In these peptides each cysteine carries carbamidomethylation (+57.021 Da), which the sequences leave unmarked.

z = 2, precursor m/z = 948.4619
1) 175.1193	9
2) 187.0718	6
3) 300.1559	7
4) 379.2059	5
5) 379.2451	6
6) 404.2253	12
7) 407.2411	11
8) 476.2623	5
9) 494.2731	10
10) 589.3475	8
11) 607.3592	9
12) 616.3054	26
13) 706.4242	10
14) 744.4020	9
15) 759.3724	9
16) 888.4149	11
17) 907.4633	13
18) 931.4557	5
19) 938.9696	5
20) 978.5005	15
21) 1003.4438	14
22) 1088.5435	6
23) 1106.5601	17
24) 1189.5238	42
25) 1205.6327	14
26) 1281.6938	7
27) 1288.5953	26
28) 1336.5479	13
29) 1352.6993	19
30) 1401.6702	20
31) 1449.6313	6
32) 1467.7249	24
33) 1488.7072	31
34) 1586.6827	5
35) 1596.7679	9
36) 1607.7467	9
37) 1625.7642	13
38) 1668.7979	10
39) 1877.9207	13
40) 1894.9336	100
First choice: DALEN[+0.9840]FVQAYKPDAASR, probability 99%
Modifications: deamidation on N5 | Calculated monoisotopic mass: 1894.9061 Da | Matched intensity: 32% | Protein match: ATP synthase subunit alpha (atpA, A0ABY3Z0A8) | Species: Streptomyces rimosus | Measured neutral mass: 1894.909 Da
Peak assignments: y1 = 175.1193 | b2 = 187.0718 | b3 = 300.1559 | y4 = 404.2253 | y6 = 616.3054 | y7 = 744.4020 | y8 = 907.4633 | y9 = 978.5005 | y10-H2O = 1088.5435 | y10 = 1106.5601 | y11 = 1205.6327 | y12 = 1352.6993 | y13 = 1467.7249 | y14 = 1596.7679

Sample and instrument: Organism of origin: Streptomyces rimosus subsp. rimosus. Experimental condition: material: cells. Proteins were proteolysed with trypsin. The data come from Q Exactive HF. Fragment m/z values are singly charged equivalents where a charge could be assigned, and as recorded otherwise.